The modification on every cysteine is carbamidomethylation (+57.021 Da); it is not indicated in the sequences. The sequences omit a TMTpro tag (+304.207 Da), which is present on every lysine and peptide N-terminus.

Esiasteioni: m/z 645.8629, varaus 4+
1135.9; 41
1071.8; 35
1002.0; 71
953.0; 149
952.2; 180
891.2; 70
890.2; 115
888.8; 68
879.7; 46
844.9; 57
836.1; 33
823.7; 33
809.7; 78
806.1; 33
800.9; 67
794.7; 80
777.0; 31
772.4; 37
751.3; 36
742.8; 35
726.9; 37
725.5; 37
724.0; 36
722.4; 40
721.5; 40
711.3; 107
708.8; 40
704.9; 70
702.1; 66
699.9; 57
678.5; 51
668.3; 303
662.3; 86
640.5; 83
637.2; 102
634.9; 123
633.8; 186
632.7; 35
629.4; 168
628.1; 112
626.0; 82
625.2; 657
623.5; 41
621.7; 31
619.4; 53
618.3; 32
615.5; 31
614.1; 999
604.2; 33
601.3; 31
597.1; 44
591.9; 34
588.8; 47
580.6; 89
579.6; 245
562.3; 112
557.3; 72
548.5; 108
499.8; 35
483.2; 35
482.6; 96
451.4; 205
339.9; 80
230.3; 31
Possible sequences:
1. QSLTQTPGREPSTSQVQK (99%)
Molecular formula: C97[13C]14H188N28[15N]4O37
Calculated mass: 2579.4164 Da
Explained intensity: 19%
Bonds covered: 6 of 17
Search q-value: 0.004
Taxon: Homo sapiens
Precursor neutral mass: 2579.422 Da
Interpreted peaks:
- 451.4: y1
- 579.6: y2
- 678.5: y3
- 809.7: y12^2
- 633.8: b3
- 482.6: b6^2
- 702.1: b10^2
- 952.2: b15^2
- 615.5: b3-H2O
- 580.6: y2+i

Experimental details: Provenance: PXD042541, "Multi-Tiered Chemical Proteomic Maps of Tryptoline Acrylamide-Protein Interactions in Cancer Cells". The sample was sourced from Homo sapiens. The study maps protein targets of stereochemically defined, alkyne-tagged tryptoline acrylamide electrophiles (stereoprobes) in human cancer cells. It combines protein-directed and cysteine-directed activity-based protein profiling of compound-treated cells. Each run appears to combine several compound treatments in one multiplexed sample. Sample details: strain: Ramos; material: cells. Cleaved with trypsin. Peptides were fragmented with CID. Fragments were measured at unit resolution, so match them within 0.5 m/z.